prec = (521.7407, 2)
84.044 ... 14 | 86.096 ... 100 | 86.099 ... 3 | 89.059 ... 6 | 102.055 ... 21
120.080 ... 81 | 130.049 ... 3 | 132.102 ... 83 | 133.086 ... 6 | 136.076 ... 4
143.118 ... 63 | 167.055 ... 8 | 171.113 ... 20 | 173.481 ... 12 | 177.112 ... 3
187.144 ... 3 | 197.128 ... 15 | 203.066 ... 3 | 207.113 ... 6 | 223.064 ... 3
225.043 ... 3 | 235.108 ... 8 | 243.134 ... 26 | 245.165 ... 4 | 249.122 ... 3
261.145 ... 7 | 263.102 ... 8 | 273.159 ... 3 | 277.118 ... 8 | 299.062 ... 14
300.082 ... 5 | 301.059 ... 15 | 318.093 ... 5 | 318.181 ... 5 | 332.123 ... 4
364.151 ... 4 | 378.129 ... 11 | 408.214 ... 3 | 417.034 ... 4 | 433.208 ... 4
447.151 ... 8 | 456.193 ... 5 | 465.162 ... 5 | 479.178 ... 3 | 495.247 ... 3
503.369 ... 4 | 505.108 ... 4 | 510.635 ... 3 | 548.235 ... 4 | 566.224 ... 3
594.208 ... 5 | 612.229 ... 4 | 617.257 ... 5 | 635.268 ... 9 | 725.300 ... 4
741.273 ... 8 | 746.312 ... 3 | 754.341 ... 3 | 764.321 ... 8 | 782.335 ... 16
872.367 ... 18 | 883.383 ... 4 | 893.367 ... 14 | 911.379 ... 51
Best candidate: GIFDDSFEI
Estimated probability: 99%
Alternative assignments: none close
Modifications: none
Molecular formula: C48H67N9O17
Calculated mass: 1041.4655 Da
Error: +1.3 ppm
Matched intensity: 80%
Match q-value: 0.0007
Source protein: E3 ubiquitin-protein ligase RNF126 (RNF126, Q9BV68)
Residues: 85-93
Residues the ladder does not order: G1-I2
Fragment ions: 84.044 [imm(E-H2O)] | 86.096 [imm(L/I)] | 102.055 [imm(E)] | 120.080 [imm(F)] | 132.102 [y1] | 143.118 [a2] | 171.113 [b2] | 203.066 [internal DS] | 207.113 [internal SF-CO] | 235.108 [internal SF] | 243.134 [y2-H2O] | 249.122 [internal FE-CO] | 261.145 [y2] | 263.102 [internal FD] | 277.118 [internal FE] | 300.082 [internal DDS-H2O] | 318.093 [internal DDS] | 318.181 [b3] | 364.151 [internal SFE] | 378.129 [internal FDD] | 408.214 [y3] | 433.208 [b4] | 465.162 [internal FDDS] | 479.178 [internal DSFE] | 495.247 [y4] | 548.235 [b5] | 617.257 [b6-H2O] | 635.268 [b6] | 725.300 [y6] | 754.341 [a7] | 764.321 [b7-H2O] | 782.335 [b7] | 872.367 [y7] | 883.383 [a8] | 893.367 [b8-H2O] | 911.379 [b8]

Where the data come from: Material from Homo sapiens was analysed. Sample conditions: run type: fraction series; strain: SK-N-MC expressing HLA-A*02:01; material: cells; health: Ewing sarcoma; treatment: interferon gamma; dose: 100 IU/mL; time: 24 h; extract: HLA class I peptides (bb7.2 immunoprecipitation); fraction: 5. Undigested sample; no protease applied. Fragmentation by HCD; spectra measured on Orbitrap Fusion.